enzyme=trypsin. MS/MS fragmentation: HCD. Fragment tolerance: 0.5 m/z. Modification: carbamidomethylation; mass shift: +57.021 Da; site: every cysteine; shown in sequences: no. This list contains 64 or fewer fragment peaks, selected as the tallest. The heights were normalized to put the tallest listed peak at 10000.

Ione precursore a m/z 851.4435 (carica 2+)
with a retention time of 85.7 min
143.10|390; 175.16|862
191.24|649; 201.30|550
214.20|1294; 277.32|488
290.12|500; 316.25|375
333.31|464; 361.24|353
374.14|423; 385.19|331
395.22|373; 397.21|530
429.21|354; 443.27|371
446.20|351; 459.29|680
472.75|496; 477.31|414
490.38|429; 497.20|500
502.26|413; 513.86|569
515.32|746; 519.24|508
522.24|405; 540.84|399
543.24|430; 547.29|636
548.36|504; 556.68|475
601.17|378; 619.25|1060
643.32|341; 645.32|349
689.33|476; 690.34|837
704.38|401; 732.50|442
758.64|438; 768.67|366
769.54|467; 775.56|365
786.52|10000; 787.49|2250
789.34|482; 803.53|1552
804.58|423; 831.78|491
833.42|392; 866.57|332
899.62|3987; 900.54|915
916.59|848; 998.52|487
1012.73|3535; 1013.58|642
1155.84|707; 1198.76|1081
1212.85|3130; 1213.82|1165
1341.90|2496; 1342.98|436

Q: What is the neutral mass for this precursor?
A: Applying (m/z − 1.00728) × 2 yields 1700.872 Da.

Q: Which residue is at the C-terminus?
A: R, arginine.

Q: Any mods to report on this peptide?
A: Yes, record oxidation on M9.

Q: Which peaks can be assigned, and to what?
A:
- b8, 786.52
- y7-NH3, 899.62
- b8 iso1, 787.49
- b3, 214.20
- y7-NH3 iso1, 900.54
- y1, 175.16
- y7, 916.59
- y6, 769.54
- b2, 143.10
- b5, 429.21
- y3, 385.19

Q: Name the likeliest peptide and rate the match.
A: AAAQSSNRM[Oxidation]LDRPLR
Confidence: strong
Close rivals: none

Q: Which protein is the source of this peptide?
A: Toxic anion resistance protein (DR_1127, Q9RVA2), residues 92 to 106.

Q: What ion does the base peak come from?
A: The peak at m/z 786.52 is assigned to b8, which represents the first 8 residues (AAAQSSNR), charge 1+.

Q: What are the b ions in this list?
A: b2, b3, b5 and b8.

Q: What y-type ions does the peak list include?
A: y1, y3, y6 and y7.